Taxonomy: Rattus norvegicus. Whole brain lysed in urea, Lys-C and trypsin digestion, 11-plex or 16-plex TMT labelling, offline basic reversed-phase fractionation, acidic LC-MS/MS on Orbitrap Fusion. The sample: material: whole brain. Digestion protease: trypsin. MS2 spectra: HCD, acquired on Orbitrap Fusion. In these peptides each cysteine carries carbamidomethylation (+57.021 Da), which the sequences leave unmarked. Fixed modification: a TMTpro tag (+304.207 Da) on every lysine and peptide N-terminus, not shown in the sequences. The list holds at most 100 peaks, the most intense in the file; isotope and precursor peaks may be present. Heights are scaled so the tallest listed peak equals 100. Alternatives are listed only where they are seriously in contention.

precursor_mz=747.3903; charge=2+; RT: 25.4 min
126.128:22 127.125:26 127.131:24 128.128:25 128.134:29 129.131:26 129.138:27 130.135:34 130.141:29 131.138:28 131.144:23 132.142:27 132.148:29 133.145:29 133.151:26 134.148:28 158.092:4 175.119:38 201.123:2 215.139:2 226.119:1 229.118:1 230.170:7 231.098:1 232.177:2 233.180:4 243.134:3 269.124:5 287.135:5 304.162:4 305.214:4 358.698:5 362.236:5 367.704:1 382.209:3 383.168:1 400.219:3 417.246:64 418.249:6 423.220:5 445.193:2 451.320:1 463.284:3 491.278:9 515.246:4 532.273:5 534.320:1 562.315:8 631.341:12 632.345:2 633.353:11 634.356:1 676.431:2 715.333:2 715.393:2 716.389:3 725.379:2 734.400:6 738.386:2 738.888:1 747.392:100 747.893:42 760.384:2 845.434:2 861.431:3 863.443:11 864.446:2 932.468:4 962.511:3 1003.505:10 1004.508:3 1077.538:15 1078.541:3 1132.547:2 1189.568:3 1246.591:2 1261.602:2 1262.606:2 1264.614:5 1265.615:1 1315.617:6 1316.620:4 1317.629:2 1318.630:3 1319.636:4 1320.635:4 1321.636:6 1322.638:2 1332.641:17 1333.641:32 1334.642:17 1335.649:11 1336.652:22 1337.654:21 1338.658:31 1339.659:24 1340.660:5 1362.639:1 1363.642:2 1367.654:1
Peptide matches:
1. GEAATEVDLER [99%]
Explained intensity: 75%
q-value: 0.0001
Protein match: non-specific serine/threonine protein kinase (Slk, A6JHQ8)
Position in protein: 670-680
Taxon: Rattus norvegicus
Order not shown by the fragments: none
Peak identities:
| m/z | ion |
|---|---|
| 126.128 | reporter |
| 127.125 | reporter |
| 127.131 | reporter |
| 128.128 | reporter |
| 128.134 | reporter |
| 129.131 | reporter |
| 129.138 | reporter |
| 130.135 | reporter |
| 130.141 | reporter |
| 131.138 | reporter |
| 131.144 | reporter |
| 132.142 | reporter |
| 132.148 | reporter |
| 133.145 | reporter |
| 133.151 | reporter |
| 134.148 | reporter |
| 158.092 | y1-NH3 |
| 175.119 | y1 |
| 201.123 | internal EV-CO |
| 215.139 | internal LE-CO |
| 229.118 | internal EV |
| 231.098 | internal TE |
| 243.134 | internal LE |
| 287.135 | y2-NH3 |
| 304.162 | y2 |
| 305.214 | whole tag |
| 362.236 | b1 |
| 400.219 | y3-NH3 |
| 417.246 | y3 |
| 418.249 | y3 13C |
| 445.193 | internal TEVD |
| 463.284 | a2 |
| 491.278 | b2 |
| 515.246 | y4-NH3 |
| 532.273 | y4 |
| 534.320 | a3 |
| 562.315 | b3 |
| 631.341 | y5 |
| 632.345 | y5 13C |
| 633.353 | b4 |
| 634.356 | b4 13C |
| 716.389 | b5-H2O |
| 734.400 | b5 |
| 738.386 | precursor-H2O^2+ |
| 738.888 | precursor-H2O^2+ 13C |
| 747.392 | precursor^2+ |
| 747.893 | precursor^2+ 13C |
| 760.384 | y6 |
| 845.434 | b6-H2O |
| 861.431 | y7 |
| 863.443 | b6 |
| 864.446 | b6 13C |
| 932.468 | y8 |
| 962.511 | b7 |
| 1003.505 | y9 |
| 1004.508 | y9 13C |
| 1077.538 | b8 |
| 1078.541 | b8 13C |
| 1132.547 | y10 |